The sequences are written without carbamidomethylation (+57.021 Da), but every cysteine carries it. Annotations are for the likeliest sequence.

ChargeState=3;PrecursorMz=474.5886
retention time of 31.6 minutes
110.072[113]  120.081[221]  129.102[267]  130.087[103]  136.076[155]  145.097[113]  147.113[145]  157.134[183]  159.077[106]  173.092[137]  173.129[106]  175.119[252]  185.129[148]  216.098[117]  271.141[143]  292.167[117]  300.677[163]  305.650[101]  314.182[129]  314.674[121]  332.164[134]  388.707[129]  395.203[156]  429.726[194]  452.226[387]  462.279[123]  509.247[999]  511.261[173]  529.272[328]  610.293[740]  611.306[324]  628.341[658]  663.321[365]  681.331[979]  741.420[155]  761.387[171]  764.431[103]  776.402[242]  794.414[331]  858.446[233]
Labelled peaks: y1 at 175.119 | y3 at 395.203 | y4 at 452.226 | y5 at 509.247 | y6 at 610.293 | y6^2 at 305.650 | y7 at 681.331 | y8 at 794.414 | b2 at 314.182 | b4 at 529.272 | b5 at 628.341 | b5^2 at 314.674 | b6 at 741.420 | y7-18 at 663.321 | y7-18^2 at 332.164 | y8-18 at 776.402 | y8-18^2 at 388.707 | b4-18 at 511.261 | internal AT-28 at 145.097 | internal IA-28 at 157.134 | internal TG at 159.077 | internal AT at 173.092 | internal IA at 185.129 | internal NT at 216.098 | Imm-Y at 136.076
Interpretation: AK(gg)NTVIATGGYGR [0.99]
Mods: a diglycine remnant of ubiquitin on K2
Elemental formula: C60H100N20O20
Theoretical neutral mass: 1420.7423 Da
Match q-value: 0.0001
Protein: Succinate dehydrogenase [ubiquinone] flavoprotein subunit, mitochondrial (Sdha, Q8K2B3)
Protein positions: 249-261
Protein's organism: Mus musculus
Neutral mass: 1420.744 Da
Residues the ladder does not order: A1-K2, N3-T4, Y11-G12

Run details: The sample is from Mus musculus. Recorded for this sample: material: macrophages; treatment: vehicle (PBS); extract: K-ε-GG ubiquitin remnant peptide enrichment. Digested with trypsin. Data were collected with HCD fragmentation on Q Exactive.